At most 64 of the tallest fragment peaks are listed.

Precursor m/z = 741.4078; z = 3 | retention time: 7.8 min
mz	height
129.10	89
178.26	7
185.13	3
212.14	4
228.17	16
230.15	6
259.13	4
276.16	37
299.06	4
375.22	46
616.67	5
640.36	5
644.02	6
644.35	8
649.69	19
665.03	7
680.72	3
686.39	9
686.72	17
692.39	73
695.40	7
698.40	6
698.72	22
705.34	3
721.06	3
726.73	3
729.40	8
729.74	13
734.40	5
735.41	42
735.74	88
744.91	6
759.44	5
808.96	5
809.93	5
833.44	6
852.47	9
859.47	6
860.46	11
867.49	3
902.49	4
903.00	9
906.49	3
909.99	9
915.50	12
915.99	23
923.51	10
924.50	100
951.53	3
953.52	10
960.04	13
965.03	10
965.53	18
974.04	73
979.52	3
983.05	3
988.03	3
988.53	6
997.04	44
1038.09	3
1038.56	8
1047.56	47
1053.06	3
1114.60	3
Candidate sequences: {"KTSTTSKGKAKRDKASGDVKE": 0.99}
Precursor mass error: -0.5 ppm | Explained intensity: 65% | Backbone bonds with an ion: 12 of 20 | From protein: Treacle protein (TCOF1, Q13428) | Taxon: Homo sapiens | Neutral mass: 2221.202 Da
What each peak is: 924.50 = b18++, 735.74 = prec-NH3+++, 974.04 = b19++, 1047.56 = y20++, 375.22 = y3, 997.04 = y19++, 735.41 = prec-H2O+++, 276.16 = y2, 915.99 = b18-NH3++, 965.53 = b19-NH3++, 228.17 = internal VK, 915.50 = b18-H2O++, 953.52 = y18++, 965.03 = b19-H2O++, 686.39 = b13-H2O++, 903.00 = y17++, 852.47 = y16++, 1038.56 = y20-H2O++, 695.40 = b13++, 665.03 = y19+++, 230.15 = b2, 744.91 = y14++, 988.53 = y19-NH3++, 833.44 = y8, 759.44 = b14++, 734.40 = b7, 808.96 = y15++, 259.13 = y2-NH3, 902.49 = b9-NH3, 212.14 = b2-H2O, 988.03 = y19-H2O++, 1038.09 = b20++, 705.34 = y7

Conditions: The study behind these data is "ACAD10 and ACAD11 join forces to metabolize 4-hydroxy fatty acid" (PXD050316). The sample under study is from Homo sapiens. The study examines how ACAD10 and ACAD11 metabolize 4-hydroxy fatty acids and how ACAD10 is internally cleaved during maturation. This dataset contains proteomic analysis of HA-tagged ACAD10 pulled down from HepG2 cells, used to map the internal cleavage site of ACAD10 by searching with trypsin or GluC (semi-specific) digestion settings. The sample: material: cell lysate affinity pull-down; extract: anti-HA pull-down. Protein cleavage by Glu-C. Fragment spectra were generated by HCD and measured on Orbitrap Fusion Lumos.